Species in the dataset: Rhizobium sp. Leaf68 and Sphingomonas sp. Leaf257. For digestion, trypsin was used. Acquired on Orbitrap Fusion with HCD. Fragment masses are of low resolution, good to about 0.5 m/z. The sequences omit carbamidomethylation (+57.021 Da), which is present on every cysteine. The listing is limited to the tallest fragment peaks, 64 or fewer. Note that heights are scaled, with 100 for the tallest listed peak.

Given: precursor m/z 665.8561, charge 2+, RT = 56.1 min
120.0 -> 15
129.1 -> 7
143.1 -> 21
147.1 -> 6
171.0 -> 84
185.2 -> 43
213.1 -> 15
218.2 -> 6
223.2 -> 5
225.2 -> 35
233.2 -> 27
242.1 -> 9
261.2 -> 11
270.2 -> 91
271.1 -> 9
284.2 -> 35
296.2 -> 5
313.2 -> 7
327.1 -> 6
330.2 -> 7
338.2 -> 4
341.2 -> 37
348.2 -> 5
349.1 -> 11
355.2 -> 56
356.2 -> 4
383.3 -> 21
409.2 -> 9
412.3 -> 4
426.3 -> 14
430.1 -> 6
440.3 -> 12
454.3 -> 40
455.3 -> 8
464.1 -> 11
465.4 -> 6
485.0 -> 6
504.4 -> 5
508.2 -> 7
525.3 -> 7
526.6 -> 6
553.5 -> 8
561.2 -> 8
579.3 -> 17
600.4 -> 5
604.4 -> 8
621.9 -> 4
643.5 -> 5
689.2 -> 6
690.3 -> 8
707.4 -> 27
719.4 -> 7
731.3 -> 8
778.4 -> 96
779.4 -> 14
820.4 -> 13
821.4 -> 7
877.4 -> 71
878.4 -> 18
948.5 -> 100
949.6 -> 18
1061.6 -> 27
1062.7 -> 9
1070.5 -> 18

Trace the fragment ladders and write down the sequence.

The precursor is at m/z 665.8561, its charge is 2+, and its neutral mass is 1329.698 Da.

Reading the y ions from the C-terminus, with water plus a proton (19.018) as the start:
y1 147.1: +128.1 = K/Q
y2 218.2: +71.1 = A
y3 349.1: +130.9 = M
y4 464.1: +115.0 = D
y5 579.3: +115.2 = D
y6 707.4: +128.1 = K/Q
y7 778.4: +71.0 = A
y8 877.4: +99.0 = V
y9 948.5: +71.1 = A
y10 1061.6: +113.1 = L/I
From the end of the y ladder to the whole peptide (MH+): 269.1 = tentatively L/I + R, order unknown

Take a proton (1.007) as the start and read the b series from the N-terminus:
b2 171.0: +170.0 = tentatively A + V, or G + L/I, order unknown
b3 270.2: +99.2 = V
b4 383.3: +113.1 = L/I
b5 454.3: +71.0 = A
b6 553.5: +99.2 = V

What the steps support is {170.0}VLAVA(K/Q)DDMA(K/Q); they leave the rest open. Read L as L or I.

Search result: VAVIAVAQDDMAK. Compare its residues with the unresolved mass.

170.0 = VA (calculated 170.106)
Calculated mass 1329.696 Da; observed 1329.698 Da.

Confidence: confident, 99%
What each peak is: 147.1 y1, 218.2 y2, 349.1 y3, 464.1 y4, 579.3 y5, 707.4 y6, 778.4 y7, 877.4 y8, 948.5 y9, 1061.6 y10, 171.0 b2, 270.2 b3, 383.3 b4, 454.3 b5, 553.5 b6, 129.1 y1-H2O, 561.2 y5-H2O, 689.2 y6-H2O, 690.3 y6-NH3, 143.1 a2, 242.1 a3, 355.2 a4, 426.3 a5, 455.3 b5 iso1, 779.4 y7 iso1, 878.4 y8 iso1, 949.6 y9 iso1, 1062.7 y10 iso1